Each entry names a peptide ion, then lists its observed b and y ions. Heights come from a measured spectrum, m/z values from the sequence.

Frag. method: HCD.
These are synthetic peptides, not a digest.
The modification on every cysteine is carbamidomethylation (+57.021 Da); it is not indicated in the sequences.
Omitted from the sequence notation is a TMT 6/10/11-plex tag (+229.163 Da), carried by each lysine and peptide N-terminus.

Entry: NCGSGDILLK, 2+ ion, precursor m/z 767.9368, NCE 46
344.213 42 b1
376.276 41 y1
489.360 20 y2
504.244 13 b2
561.265 14 b3
602.444 9 y3
648.297 5 b4
705.319 8 b5
715.528 6 y4
820.346 100 b6
933.430 9 b7
1046.514 7 b8

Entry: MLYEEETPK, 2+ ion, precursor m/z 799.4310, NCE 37
361.211 69 b1
376.276 20 y1
473.328 100 y2
474.295 38 b2
574.376 19 y3
637.358 23 b3
703.419 11 y4
766.401 27 b4
832.461 12 y5
895.443 23 b5
961.504 9 y6
1024.486 26 b6
1124.567 10 y7
1125.534 20 b7
1237.651 6 y8

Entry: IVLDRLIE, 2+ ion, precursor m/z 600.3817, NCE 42
148.060 14 y1
261.145 20 y2
343.254 72 b1
413.771 100 b5++
442.323 79 b2
470.313 23 b6++
526.855 13 b7++
530.330 79 y4
555.407 41 b3
645.357 8 y5
670.434 63 b4
758.441 13 y6
857.509 40 y7

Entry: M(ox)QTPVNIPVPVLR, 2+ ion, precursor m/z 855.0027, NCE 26
175.119 50 y1
377.206 50 b1
484.324 50 y4
606.312 75 b3
680.445 50 y6
802.433 25 b5
1029.560 50 b7
1103.693 100 y10

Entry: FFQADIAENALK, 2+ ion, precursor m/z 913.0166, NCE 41
376.276 78 y1
377.239 100 b1
489.360 30 y2
524.307 46 b2
560.397 19 y3
651.367 2 y10++
652.366 40 b3
674.440 16 y4
723.403 13 b4
803.482 9 y5
838.430 91 b5
874.520 13 y6
951.514 17 b6
987.604 8 y7
1022.551 12 b7
1102.631 4 y8
1151.593 8 b8
1173.668 4 y9
1265.636 8 b9
1301.726 1 y10
1336.673 4 b10
1448.795 2 y11
1449.758 2 b11

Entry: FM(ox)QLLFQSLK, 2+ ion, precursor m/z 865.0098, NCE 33
376.276 100 y1
377.239 67 b1
489.360 33 y2
524.274 11 b2
576.392 67 y3
652.333 22 b3
704.450 33 y4
765.417 33 b4
851.519 89 y5
878.501 33 b5
964.603 44 y6
1025.569 11 b6
1077.687 22 y7
1205.745 11 y8

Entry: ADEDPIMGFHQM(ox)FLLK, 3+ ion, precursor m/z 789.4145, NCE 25
376.276 41 y1
416.234 18 b2
489.360 29 y2
581.336 35 y7++
602.444 24 y3
654.870 6 y8++
660.304 100 b4
671.819 35 b10++
683.381 12 y9++
735.848 47 b11++
748.901 12 y10++
749.512 24 y4
809.366 35 b12++
853.970 88 y12++
870.441 18 b6
882.900 12 b13++
896.548 24 y5
939.442 24 b14++
976.005 12 y14++
995.984 12 b15++
1001.481 12 b7
1024.606 24 y6
1058.503 12 b8
1161.665 6 y7
1205.571 24 b9
1342.630 6 b10

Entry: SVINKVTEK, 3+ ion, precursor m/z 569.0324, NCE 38
317.202 40 b1
376.276 100 y1
416.271 40 b2
500.831 40 b5++
505.318 20 y2
529.355 40 b3
550.366 60 b6++
588.871 40 y6++
606.366 60 y3
643.398 20 b4
645.413 40 y7++
665.411 40 b8++
694.948 40 y8++
705.434 40 y4

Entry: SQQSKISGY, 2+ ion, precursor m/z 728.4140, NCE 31
317.202 24 b1
445.261 19 b2
509.308 56 b5++
565.850 100 b6++
573.319 22 b3
609.366 91 b7++
637.877 47 b8++
660.351 11 b4
796.477 15 y5
883.509 29 y6
1011.567 23 y7
1017.609 4 b5
1139.626 27 y8

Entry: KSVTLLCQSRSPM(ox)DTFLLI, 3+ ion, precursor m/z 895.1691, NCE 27
245.186 48 y2
358.270 7 y3
387.268 7 b3++
494.334 3 b5++
505.338 3 y4
550.876 10 b6++
630.891 7 b7++
694.920 10 b8++
712.366 3 y12++
738.436 3 b9++
816.487 17 b10++
860.003 14 b11++
965.501 3 y8
982.047 7 b13++
1039.561 17 b14++
1090.084 21 b15++
1163.619 65 b16++
1220.161 100 b17++
1276.703 14 b18++

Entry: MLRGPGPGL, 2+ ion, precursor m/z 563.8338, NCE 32
132.102 2 y1
189.123 2 y2
286.176 100 y3
343.198 13 y4
344.212 13 b4++
361.211 29 b1
392.739 4 b5++
421.249 22 b6++
440.250 37 y5
469.776 15 b7++
474.295 13 b2
497.272 37 y6
498.287 33 b8++
630.396 20 b3
653.373 10 y7
687.417 8 b4
766.457 20 y8
841.492 4 b6